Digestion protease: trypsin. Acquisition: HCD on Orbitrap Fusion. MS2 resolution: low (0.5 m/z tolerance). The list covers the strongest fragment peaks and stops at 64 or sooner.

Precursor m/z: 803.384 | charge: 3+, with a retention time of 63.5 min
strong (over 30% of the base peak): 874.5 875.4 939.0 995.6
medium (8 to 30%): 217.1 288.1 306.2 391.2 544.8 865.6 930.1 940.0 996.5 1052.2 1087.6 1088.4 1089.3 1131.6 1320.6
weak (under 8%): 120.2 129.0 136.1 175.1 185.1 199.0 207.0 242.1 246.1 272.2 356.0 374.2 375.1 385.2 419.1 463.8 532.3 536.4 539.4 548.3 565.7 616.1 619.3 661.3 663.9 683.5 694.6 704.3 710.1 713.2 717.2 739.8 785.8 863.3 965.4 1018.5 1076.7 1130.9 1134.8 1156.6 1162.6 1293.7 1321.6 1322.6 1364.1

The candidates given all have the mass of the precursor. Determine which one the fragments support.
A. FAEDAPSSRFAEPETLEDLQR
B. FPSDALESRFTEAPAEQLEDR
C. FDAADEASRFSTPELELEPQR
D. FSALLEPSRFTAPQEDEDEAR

D fits best.

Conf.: 99%
Annotation:
* 175.1 = y1
* 246.1 = y2
* 375.1 = y3
* 619.3 = y5
* 863.3 = y7
* 1088.4 = y9
* 544.8 = y9²⁺
* 704.3 = y12²⁺
* 874.5 = y15²⁺
* 939.0 = y16²⁺
* 995.6 = y17²⁺
* 1052.2 = y18²⁺
* 1087.6 = y19²⁺
* 306.2 = b3
* 419.1 = b4
* 532.3 = b5
* 661.3 = b6
* 1320.6 = b12
* 865.6 = y15-H2O²⁺
* 930.1 = y16-H2O²⁺
* 217.1 = b2-H2O
* 288.1 = b3-H2O
* 391.2 = a4
* 1089.3 = y9 13C
* 1321.6 = b12 13C